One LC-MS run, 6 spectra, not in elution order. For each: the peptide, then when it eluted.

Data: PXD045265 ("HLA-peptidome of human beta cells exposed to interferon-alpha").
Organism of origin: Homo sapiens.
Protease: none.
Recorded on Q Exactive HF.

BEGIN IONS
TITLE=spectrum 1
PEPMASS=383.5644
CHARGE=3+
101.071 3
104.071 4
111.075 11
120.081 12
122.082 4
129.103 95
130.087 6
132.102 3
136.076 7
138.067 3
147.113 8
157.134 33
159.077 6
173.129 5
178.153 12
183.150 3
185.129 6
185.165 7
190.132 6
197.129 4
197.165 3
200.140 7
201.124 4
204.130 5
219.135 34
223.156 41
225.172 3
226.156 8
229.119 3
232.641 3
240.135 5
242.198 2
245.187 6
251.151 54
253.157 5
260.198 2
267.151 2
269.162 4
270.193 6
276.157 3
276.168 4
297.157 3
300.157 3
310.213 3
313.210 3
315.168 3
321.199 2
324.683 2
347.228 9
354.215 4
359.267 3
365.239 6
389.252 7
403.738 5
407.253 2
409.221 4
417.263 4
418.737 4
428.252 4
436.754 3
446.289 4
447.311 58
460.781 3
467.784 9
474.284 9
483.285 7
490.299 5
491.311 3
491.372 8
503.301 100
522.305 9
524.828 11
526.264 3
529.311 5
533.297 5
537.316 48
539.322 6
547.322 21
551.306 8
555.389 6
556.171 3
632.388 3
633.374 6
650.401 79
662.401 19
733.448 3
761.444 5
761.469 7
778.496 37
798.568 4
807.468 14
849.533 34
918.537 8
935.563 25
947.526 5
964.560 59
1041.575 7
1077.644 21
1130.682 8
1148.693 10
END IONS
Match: ALDAKIARYK (prob. 99%)
Peak assignments: 129.103 y1-H2O, 130.087 y1-NH3, 136.076 Imm-Y, 147.113 y1, 157.134 a2, 185.129 b2, 269.162 y4 2+, 300.157 b3, 315.168 int. DAK, 428.252 int. LDAK, 537.316 y4, 539.322 y9 2+, 633.374 y5-NH3, 650.401 y5, 761.469 y6-NH3, 778.496 y6, 849.533 y7, 947.526 y8-NH3, 964.560 y8, 1077.644 y9
RT (min): 32.1

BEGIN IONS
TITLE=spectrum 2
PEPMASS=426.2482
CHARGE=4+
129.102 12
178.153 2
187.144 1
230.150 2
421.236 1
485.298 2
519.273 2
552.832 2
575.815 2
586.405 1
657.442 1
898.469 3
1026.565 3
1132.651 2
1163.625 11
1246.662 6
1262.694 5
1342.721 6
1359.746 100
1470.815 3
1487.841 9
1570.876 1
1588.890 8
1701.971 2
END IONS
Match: ITKPVHKHREMRGL (prob. 99%)
Peak assignments: 187.144 a2, 230.150 int. TK, 898.469 y7, 1026.565 y8, 1163.625 y9, 1262.694 y10, 1342.721 y11-NH3, 1359.746 y11, 1470.815 y12-NH3, 1487.841 y12, 1570.876 b13, 1588.890 y13, 1701.971 precursor
RT (min): 25.2

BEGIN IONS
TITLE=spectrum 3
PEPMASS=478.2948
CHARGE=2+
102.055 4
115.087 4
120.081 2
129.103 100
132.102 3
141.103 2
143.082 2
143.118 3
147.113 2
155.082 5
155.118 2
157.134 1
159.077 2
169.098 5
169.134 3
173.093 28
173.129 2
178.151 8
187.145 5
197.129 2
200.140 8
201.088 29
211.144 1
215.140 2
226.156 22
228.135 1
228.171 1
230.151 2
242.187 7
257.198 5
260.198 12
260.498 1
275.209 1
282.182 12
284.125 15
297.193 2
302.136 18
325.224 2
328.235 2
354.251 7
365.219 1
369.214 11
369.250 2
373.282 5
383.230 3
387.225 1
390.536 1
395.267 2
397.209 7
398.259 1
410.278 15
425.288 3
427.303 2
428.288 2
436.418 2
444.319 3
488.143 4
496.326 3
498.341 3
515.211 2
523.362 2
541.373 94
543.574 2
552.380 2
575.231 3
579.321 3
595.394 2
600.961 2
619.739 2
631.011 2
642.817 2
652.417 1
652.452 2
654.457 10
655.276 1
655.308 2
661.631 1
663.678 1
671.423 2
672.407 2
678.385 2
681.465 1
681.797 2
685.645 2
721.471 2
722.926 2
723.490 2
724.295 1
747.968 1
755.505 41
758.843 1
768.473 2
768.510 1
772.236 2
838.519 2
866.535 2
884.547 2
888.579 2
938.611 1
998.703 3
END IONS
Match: AETLPALKI (prob. 99%)
Peak assignments: 102.055 Imm-E, 132.102 y1, 141.103 int. PA-CO, 169.098 int. PA, 173.093 a2, 187.145 int. TL-CO, 197.129 int. TL-H2O, 201.088 b2, 211.144 int. LP, 215.140 int. TL, 242.187 y2-H2O, 260.198 y2, 282.182 int. LPA, 284.125 b3-H2O, 302.136 b3, 369.250 y7-H2O 2+, 373.282 y3, 383.230 int. TLPA, 395.267 int. LPAL, 397.209 b4-H2O, 410.278 int. PALK, 444.319 y4, 541.373 y5, 654.457 y6, 678.385 b7-H2O, 755.505 y7, 866.535 y8-H2O, 884.547 y8
RT (min): 63.4

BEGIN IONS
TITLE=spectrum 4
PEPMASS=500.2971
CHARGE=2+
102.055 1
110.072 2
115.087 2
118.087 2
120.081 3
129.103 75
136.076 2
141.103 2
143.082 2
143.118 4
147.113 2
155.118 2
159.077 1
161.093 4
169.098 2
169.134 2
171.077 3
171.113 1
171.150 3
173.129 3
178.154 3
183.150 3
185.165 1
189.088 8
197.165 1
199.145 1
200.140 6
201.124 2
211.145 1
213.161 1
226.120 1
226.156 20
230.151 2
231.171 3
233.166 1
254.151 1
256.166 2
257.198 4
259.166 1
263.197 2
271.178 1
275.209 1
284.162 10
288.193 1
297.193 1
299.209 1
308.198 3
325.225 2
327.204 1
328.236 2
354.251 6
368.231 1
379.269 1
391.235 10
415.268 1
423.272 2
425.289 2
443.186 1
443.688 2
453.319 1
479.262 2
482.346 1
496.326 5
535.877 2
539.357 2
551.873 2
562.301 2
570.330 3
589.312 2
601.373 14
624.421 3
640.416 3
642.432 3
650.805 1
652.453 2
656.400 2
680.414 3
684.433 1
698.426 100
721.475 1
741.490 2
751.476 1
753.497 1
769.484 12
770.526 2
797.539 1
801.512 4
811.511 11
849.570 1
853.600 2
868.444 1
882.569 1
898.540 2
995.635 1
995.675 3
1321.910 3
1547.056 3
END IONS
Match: TSLPPLPFK (prob. 99%)
Peak assignments: 120.081 Imm-F, 129.103 y1-H2O, 147.113 y1, 161.093 a2, 171.077 b2-H2O, 189.088 b2, 284.162 b3-H2O, 308.198 int. LPP, 391.235 y3, 601.373 y5, 698.426 y6, 811.511 y7, 898.540 y8
RT (min): 65.8

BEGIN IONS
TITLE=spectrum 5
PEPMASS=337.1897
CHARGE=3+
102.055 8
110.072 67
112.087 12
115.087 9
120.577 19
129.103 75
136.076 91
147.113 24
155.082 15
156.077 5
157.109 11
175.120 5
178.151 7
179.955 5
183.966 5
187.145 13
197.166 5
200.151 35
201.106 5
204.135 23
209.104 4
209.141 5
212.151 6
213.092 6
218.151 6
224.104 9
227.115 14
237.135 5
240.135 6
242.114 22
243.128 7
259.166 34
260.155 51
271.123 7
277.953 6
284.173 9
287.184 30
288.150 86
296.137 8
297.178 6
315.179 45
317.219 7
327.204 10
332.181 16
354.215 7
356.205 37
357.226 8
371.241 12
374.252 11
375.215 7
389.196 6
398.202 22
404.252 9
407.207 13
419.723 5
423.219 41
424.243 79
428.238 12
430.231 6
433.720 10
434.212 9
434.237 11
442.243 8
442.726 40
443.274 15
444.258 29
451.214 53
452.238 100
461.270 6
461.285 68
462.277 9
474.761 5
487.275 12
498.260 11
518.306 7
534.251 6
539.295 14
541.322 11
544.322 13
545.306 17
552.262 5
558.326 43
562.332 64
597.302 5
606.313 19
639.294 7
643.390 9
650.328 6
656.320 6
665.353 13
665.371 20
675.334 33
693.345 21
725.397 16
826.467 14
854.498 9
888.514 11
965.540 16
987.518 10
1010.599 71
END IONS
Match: RSAHPGSLGK (prob. 99%)
Peak assignments: 110.072 Imm-H, 112.087 Imm-R-NH3, 129.103 y1-H2O, 147.113 y1, 204.135 y2, 224.104 int. PGS-H2O, 227.115 b2-NH3, 242.114 int. PGS, 287.184 a3, 296.137 int. SAH, 315.179 b3, 317.219 y3, 404.252 y4, 424.243 a4, 452.238 b4, 461.270 y5, 558.326 y6, 606.313 b6, 665.353 a7, 675.334 b7-H2O, 693.345 b7
RT (min): 21.1

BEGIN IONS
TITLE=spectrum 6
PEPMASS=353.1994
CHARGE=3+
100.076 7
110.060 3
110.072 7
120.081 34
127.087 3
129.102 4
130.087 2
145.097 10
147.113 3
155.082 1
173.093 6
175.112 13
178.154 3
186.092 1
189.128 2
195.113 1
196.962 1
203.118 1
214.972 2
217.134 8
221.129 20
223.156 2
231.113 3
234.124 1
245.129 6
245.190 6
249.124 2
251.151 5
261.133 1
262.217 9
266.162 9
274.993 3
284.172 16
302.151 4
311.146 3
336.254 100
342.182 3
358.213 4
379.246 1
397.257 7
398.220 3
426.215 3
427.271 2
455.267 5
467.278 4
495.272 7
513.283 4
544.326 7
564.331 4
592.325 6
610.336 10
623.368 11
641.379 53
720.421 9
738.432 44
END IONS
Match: ATFPPFLHK (prob. 99%)
Peak assignments: 110.072 Imm-H, 120.081 Imm-F, 129.102 y1-H2O, 130.087 y1-NH3, 145.097 a2, 147.113 y1, 155.082 b2-H2O, 173.093 b2, 266.162 y2-H2O, 284.172 y2, 302.151 b3-H2O, 342.182 int. FPP, 358.213 int. PFL, 379.246 y3-H2O, 397.257 y3, 398.220 int. FLH, 455.267 int. PPFL, 495.272 int. PFLH, 544.326 y4, 592.325 int. PPFLH, 641.379 y5, 738.432 y6
RT (min): 51.7